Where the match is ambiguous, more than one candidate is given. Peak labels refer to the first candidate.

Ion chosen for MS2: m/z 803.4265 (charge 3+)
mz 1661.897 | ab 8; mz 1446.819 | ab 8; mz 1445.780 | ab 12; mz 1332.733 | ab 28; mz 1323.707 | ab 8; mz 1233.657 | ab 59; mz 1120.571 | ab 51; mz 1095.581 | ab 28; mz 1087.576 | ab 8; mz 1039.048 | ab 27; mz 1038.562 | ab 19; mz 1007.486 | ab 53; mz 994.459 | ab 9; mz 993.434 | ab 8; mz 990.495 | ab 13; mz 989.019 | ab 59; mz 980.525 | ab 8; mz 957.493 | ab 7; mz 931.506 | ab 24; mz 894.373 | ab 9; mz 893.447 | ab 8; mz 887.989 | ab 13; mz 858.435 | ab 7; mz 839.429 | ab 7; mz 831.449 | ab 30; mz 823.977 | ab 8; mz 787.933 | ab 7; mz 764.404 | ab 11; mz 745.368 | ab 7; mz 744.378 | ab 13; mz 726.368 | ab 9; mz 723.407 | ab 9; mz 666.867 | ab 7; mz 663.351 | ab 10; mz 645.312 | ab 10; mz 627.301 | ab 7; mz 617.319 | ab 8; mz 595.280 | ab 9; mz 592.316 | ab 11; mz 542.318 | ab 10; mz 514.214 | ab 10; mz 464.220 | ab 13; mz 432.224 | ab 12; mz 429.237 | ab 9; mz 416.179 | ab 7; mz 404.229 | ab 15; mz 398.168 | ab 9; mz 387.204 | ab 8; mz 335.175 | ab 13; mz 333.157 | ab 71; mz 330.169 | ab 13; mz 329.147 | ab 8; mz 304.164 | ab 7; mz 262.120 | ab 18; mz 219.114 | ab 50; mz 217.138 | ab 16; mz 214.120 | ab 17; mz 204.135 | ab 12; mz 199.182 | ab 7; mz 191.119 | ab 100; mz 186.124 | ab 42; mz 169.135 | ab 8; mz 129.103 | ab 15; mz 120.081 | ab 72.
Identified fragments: y2 +GK = 204.135 | y3 +M = 335.175 | y4 +E = 464.220 | y5 +K = 592.316 | y6 +A = 663.351 | y7 +T = 764.404 | y8 +E = 893.447 | y9 +N = 1007.486 | y10 +I = 1120.571 | y11 +L = 1233.657 | y12 +V = 1332.733 | y12(2+) = 666.867 | y13(2+) +L = 723.407 | y14(2+) +E = 787.933 | y15 +S = 1661.897 | y15(2+) = 831.449 | y16(2+) +I = 887.989 | y17(2+) +S = 931.506 | y18(2+) +D = 989.019 | y19(2+) +V = 1038.562 | y20(2+) +N = 1095.581 | b2 +AF = 219.114 | b3 +N = 333.157 | b4 +V = 432.224 | y1-18 = 129.103 | y2-18 = 186.124 | a2 = 191.119 | a4 = 404.229 | internal-NV = 214.120 | internal-FN = 262.120 | internal-NVD = 329.147 | internal-ISE = 330.169 | internal-NVDS = 416.179 | internal-SELV = 429.237 | imm(F) = 120.081
Possible peptides:
1. AFNVDSISELVLINETAKEMGK | 99%
Monoisotopic mass: 2407.2305 Da
Mass error: +11.3 ppm
Bond coverage: 19 of 21
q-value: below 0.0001
Order not fixed by the main ion series: A1-F2, G21-K22

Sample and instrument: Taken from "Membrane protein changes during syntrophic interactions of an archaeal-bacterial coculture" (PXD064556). The study covers Nitratidesulfovibrio vulgaris str. Hildenborough and Methanococcus maripaludis S2. Conditions of this sample: material: whole cells; medium: CCMA medium, anaerobic, 37 °C; time: stationary phase. The enzyme used for digestion was trypsin. Mass spectrometer: Orbitrap Exploris 480. Fragmentation method: HCD.